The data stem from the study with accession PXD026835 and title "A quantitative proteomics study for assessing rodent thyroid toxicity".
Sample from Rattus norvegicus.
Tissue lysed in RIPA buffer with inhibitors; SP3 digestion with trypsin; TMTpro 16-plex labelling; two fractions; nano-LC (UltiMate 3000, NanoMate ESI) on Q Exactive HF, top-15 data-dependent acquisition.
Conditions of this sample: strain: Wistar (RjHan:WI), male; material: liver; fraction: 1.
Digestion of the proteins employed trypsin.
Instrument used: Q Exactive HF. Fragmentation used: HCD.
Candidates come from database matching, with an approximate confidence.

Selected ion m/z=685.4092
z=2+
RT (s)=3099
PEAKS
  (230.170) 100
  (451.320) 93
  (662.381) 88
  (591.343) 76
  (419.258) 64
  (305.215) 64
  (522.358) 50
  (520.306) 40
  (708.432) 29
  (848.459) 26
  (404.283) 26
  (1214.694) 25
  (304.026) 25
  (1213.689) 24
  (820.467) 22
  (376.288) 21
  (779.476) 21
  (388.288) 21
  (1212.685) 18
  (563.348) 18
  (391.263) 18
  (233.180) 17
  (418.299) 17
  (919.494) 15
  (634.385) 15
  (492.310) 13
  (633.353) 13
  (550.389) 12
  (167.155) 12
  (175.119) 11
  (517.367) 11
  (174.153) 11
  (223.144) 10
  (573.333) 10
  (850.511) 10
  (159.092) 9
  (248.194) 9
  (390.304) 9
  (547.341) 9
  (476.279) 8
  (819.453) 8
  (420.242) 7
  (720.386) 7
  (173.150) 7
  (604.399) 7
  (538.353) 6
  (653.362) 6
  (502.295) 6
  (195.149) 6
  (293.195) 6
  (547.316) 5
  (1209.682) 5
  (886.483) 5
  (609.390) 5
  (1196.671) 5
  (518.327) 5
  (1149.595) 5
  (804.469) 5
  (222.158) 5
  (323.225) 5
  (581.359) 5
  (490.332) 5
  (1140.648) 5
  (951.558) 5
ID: [TMTpro]-NTAAWAK[TMTpro]
Assignment confidence: very high
Bond coverage: 6 of 6
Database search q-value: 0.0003
Precursor neutral mass: 1368.804 Da
Order not fixed by the main ion series: none
Fragment assignments: 451.320 = y1 | 662.381 = b4 | 591.343 = b3 | 419.258 = b1 | 305.215 = tag ion | 522.358 = y2 | 520.306 = b2 | 708.432 = y3 | 848.459 = b5 | 820.467 = a5 | 779.476 = y4 | 563.348 = a3 | 391.263 = a1 | 919.494 = b6 | 634.385 = a4 | 492.310 = a2 | 573.333 = b3-H2O | 850.511 = y5 | 159.092 = Imm-W | 476.279 = y6²⁺ | 502.295 = b2-H2O | 951.558 = y6